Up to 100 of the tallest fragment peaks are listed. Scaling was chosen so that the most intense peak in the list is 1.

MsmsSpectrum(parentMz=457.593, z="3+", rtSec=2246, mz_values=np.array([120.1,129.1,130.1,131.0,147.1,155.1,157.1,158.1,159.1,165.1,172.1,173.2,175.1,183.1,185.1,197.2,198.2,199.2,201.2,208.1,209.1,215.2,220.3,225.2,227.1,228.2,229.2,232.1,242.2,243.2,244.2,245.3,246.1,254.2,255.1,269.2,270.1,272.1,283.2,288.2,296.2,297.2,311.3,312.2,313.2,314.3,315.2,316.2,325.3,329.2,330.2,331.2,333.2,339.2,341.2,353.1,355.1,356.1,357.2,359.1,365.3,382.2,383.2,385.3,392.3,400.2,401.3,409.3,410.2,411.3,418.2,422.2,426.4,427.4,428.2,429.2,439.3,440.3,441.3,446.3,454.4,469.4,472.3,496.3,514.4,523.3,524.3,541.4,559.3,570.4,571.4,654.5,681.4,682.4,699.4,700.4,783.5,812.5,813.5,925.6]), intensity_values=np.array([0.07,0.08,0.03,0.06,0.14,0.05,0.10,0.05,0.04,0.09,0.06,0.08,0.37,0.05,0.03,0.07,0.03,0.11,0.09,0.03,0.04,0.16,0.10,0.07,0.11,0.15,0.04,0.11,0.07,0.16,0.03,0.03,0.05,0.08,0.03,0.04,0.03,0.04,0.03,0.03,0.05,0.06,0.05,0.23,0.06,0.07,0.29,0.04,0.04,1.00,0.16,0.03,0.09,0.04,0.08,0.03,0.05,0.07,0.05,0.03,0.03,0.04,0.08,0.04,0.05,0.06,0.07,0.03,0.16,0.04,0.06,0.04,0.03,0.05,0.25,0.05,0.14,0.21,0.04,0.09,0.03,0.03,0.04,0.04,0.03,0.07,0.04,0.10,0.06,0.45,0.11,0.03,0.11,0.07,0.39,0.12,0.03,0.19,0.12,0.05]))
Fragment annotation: 232.1 is y2; 329.2 is y3; 165.1 is y3^2; 570.4 is y5; 699.4 is y6; 812.5 is y7; 925.6 is y8; 246.1 is b3; 333.2 is b4; 446.3 is b5; 559.3 is b6; 312.2 is y3-NH3; 439.3 is y4-H2O; 440.3 is y4-NH3; 681.4 is y6-H2O; 228.2 is b3-H2O; 315.2 is b4-H2O; 428.2 is b5-H2O; 147.1 is a2; 157.1 is b2-H2O or y1-H2O; 175.1 is b2 or y1; 429.2 is b5-H2O M+1; 441.3 is y4-NH3 M+1; 571.4 is y5 M+1; 700.4 is y6 M+1; 813.5 is y7 M+1
Possible peptides:
#1 SSASIILELQPGR	99%
Mods: none | Molecular formula: C59H103N17O20 | Calculated monoisotopic mass: 1369.7565 Da | Explained intensity: 54% | Cleavages seen: 8 of 12 | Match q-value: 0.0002 | From protein: Flagellar M-ring protein (fliF, P57175) | Protein positions: 175-187 | Observed mass: 1369.757 Da | Order not fixed by the main ion series: S1-A3, L9-Q10, G12-R13

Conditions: This one is from Buchnera aphidicola str. APS (Acyrthosiphon pisum). Conditions of this sample: strain: APS (symbiont of Acyrthosiphon pisum); material: Buchnera cells isolated from pea aphids; host: Acyrthosiphon pisum line LSR1, 4th instar. For digestion, trypsin was used. Tandem mass spectra were obtained on Orbitrap Fusion. The fragment scans are low resolution (about ±0.5 m/z).